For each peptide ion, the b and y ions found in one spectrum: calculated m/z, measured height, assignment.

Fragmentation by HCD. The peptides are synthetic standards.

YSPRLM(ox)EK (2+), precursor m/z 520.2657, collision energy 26
893.4186:25 (b7)
876.4608:16 (y7)
789.4287:88 (y6)
764.3760:13 (b6)
692.3760:2 (y5)
617.3406:2 (b5)
504.2565:2 (b4)
447.2129:3 (b7++)
438.7340:34 (y7++)
423.1908:3 (y3)
395.2180:100 (y6++)
276.1554:9 (y2)
251.1026:49 (b2)
147.1128:19 (y1)

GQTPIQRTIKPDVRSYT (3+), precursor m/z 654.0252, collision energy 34
1179.6368:3 (y10)
1123.6582:3 (b10)
1078.5891:2 (y9)
995.5632:4 (b9)
965.5051:9 (y8)
887.9941:27 (y15++)
882.4792:3 (b8)
837.4703:82 (y14++)
788.9439:9 (y13++)
781.4315:1 (b7)
740.3574:9 (y6)
732.4019:7 (y12++)
668.3726:4 (y11++)
625.3304:100 (y5)
526.2620:2 (y4)
483.2562:5 (y8++)
419.2087:13 (y7++)
287.1350:17 (b3)
186.0873:80 (b2)
120.0655:6 (y1)

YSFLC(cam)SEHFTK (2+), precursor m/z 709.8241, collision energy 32
1255.5776:17 (y10)
1171.4877:2 (b9)
1168.5455:24 (y9)
1024.4193:4 (b8)
1021.4772:53 (y8)
908.3931:100 (y7)
748.3624:39 (y6)
661.3304:7 (y5)
628.2924:16 (y10++)
584.7764:17 (y9++)
532.2878:27 (y4)
511.2551:19 (b4)
454.7002:12 (y7++)
398.1711:15 (b3)
395.2289:18 (y3)
251.1026:31 (b2)
248.1605:18 (y2)
147.1128:14 (y1)

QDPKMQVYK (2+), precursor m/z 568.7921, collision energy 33
1008.5182:2 (y8)
990.4713:2 (b8)
893.4913:53 (y7)
827.4080:3 (b7)
796.4386:9 (y6)
728.3396:1 (b6)
668.3436:24 (y5)
600.2810:2 (b5)
537.3031:6 (y4)
504.7628:3 (y8++)
495.7393:1 (b8++)
447.2493:100 (y7++)
414.2076:1 (b7++)
409.2445:6 (y3)
398.7229:3 (y6++)
310.1761:23 (y2)
244.0928:20 (b2)
147.1128:23 (y1)

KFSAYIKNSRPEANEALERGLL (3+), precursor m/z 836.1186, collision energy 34
1311.6903:13 (y12)
1189.6268:50 (y21++)
1116.0925:100 (y20++)
1085.5950:11 (y10)
1072.5765:26 (y19++)
1037.0580:52 (y18++)
1025.0237:2 (b18++)
1014.5579:4 (y9)
960.5023:2 (b17++)
955.5264:54 (y17++)
903.9603:4 (b16++)
900.5149:9 (y8)
898.9843:76 (y16++)
834.9368:37 (y15++)
777.9153:13 (y14++)
771.4723:20 (y7)
734.3994:7 (y13++)
711.3804:4 (b12++)
710.3872:7 (b6)
700.4352:7 (y6)
656.3488:2 (y12++)
598.3328:4 (b10++)
597.3031:9 (b5)
587.3511:4 (y5)
458.3085:24 (y4)
434.2398:9 (b4)
363.2027:9 (b3)
276.1707:26 (b2)
245.1860:2 (y2)
132.1019:4 (y1)

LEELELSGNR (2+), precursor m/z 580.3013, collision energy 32
1046.5112:11 (y9)
917.4687:49 (y8)
788.4261:30 (y7)
727.3873:1 (b6)
675.3420:37 (y6)
614.3032:4 (b5)
546.2994:37 (y5)
485.2606:7 (b4)
433.2154:31 (y4)
372.1765:49 (b3)
346.1833:13 (y3)
243.1339:100 (b2)
175.1190:15 (y1)

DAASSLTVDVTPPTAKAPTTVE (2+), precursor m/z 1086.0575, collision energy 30
1525.8108:2 (y15)
1426.7424:9 (y14)
1311.7155:4 (y13)
1212.6471:25 (y12)
1111.5994:100 (y11)
1060.5157:5 (b11)
1028.5441:3 (y21++)
1014.5466:6 (y10)
1012.5309:2 (b21++)
959.4680:4 (b10)
917.4938:2 (y9)
860.3996:10 (b9)
816.4462:6 (y8)
745.4091:14 (y7)
646.3043:15 (b7)
617.3141:6 (y6)
556.3033:2 (y11++)
546.2770:18 (y5)
545.2566:11 (b6)
432.1725:4 (b5)
348.1765:2 (y3)
345.1405:7 (b4)
258.1085:10 (b3)
247.1288:2 (y2)
187.0713:5 (b2)
148.0604:2 (y1)

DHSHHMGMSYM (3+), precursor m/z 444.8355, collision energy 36
1020.3774:1 (b9)
933.3454:2 (b8)
802.3049:5 (b7)
745.2834:3 (b6)
614.2430:14 (b5)
510.6924:13 (b9++)
497.1906:2 (y8++)
477.1841:10 (b4)
467.1764:17 (b8++)
401.6561:75 (b7++)
373.1454:11 (b6++)
340.1252:7 (b3)
313.1216:5 (y2)
307.6251:19 (b5++)
253.0931:35 (b2)
150.0583:100 (y1)

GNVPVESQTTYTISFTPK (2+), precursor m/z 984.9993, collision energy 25
1698.8585:16 (y15)
1601.8058:4 (y14)
1502.7373:13 (y13)
1373.6947:16 (y12)
1286.6627:6 (y11)
1158.6041:11 (y10)
1057.5564:7 (y9)
956.5088:5 (y8)
912.4421:1 (b9)
899.4671:10 (y16++)
849.9329:100 (y15++)
811.3945:2 (b8)
793.4454:4 (y7)
692.3978:2 (y6)
683.3359:2 (b7)
596.3038:4 (b6)
579.3137:8 (y5)
467.2613:2 (b5)
368.1928:2 (b4)
345.2133:4 (y3)
271.1401:6 (b3)
244.1656:7 (y2)
172.0717:12 (b2)

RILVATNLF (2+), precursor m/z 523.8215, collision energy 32
881.5567:16 (b8)
768.4727:100 (b7)
654.4297:14 (b6)
553.3820:26 (b5)
482.3449:21 (b4)
441.2820:7 (b8++)
383.2765:7 (b3)
279.1703:8 (y2)
166.0863:26 (y1)

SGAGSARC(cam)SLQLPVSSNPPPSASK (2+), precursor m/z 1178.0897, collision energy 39
1672.8071:19 (b17)
1558.7642:4 (b16)
1471.7322:2 (b15)
1384.7002:4 (b14)
1188.5790:38 (b12)
1167.6005:2 (y12)
1075.4949:32 (b11)
947.4363:14 (b10)
885.4336:2 (b18++)
834.3523:4 (b9)
797.4152:2 (y8)
747.3203:4 (b8)
736.3698:2 (b15++)
683.3723:96 (y7)
643.3195:3 (b13++)
594.7932:8 (b12++)
586.3195:100 (y6)
489.2667:31 (y5)
431.1885:3 (b6)
392.2140:6 (y4)
305.1819:7 (y3)
234.1448:6 (y2)
216.0979:2 (b3)
147.1128:4 (y1)

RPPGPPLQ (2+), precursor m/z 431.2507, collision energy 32
715.4250:52 (b7)
608.3402:2 (y6)
602.3409:4 (b6)
505.2881:23 (b5)
454.2660:9 (y4)
408.2354:100 (b4)
358.2161:4 (b7++)
357.2133:4 (y3)
301.6741:54 (b6++)
260.1605:2 (y2)
254.1611:12 (b2)
253.1477:28 (b5++)
204.6213:1 (b4++)
147.0764:94 (y1)